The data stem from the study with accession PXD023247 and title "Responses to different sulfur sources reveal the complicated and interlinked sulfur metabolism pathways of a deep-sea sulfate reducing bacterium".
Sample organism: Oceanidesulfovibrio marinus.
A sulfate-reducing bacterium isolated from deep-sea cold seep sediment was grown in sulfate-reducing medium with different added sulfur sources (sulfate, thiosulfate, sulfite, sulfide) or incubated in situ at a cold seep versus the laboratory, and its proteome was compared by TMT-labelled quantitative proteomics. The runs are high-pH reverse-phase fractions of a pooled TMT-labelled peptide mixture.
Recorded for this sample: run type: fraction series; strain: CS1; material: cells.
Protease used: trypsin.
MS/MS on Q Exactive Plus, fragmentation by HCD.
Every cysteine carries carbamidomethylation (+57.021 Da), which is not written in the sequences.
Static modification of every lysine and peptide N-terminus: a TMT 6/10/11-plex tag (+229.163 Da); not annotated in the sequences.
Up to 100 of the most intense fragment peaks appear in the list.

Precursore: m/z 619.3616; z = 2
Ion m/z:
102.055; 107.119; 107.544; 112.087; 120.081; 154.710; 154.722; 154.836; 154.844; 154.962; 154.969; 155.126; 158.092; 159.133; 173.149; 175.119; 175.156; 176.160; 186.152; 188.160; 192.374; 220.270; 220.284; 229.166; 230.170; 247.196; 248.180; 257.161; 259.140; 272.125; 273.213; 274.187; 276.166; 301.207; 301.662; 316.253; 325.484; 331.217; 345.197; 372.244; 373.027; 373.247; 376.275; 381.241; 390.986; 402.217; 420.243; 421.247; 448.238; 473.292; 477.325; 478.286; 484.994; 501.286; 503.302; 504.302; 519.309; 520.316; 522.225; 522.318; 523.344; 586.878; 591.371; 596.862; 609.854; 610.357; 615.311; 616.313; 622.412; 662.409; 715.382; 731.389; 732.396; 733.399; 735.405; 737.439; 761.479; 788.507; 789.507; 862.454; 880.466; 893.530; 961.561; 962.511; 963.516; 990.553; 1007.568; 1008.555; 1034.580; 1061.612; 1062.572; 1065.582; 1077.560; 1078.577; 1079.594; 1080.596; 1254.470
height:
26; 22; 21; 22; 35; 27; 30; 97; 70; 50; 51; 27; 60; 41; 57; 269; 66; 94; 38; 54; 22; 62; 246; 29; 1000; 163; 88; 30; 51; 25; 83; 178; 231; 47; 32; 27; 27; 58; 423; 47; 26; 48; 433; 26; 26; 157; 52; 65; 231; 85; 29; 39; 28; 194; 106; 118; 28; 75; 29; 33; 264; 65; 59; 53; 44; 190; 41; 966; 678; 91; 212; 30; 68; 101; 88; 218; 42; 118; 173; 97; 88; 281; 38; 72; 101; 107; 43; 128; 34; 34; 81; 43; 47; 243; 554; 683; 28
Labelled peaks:
| m/z | ion |
|---|---|
| 230.170 | tag ion |
| 616.313 | b4 |
| 622.412 | y3 |
| 376.275 | y1 |
| 345.197 | b1 |
| 893.530 | y6 |
| 523.344 | y2 |
| 737.439 | y4 |
| 715.382 | b5 |
| 501.286 | b3 |
| 610.357 | precursor-H2O++ |
| 402.217 | b2 |
| 862.454 | b6 |
| 473.292 | a3 |
| 120.081 | immonium F |
| 272.125 | internal-GVD |
Sequences that fit: {"DGVDVFK": "99%"}
Calculated mass: 1236.7120 Da
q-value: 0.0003
Order not fixed by the main ion series: none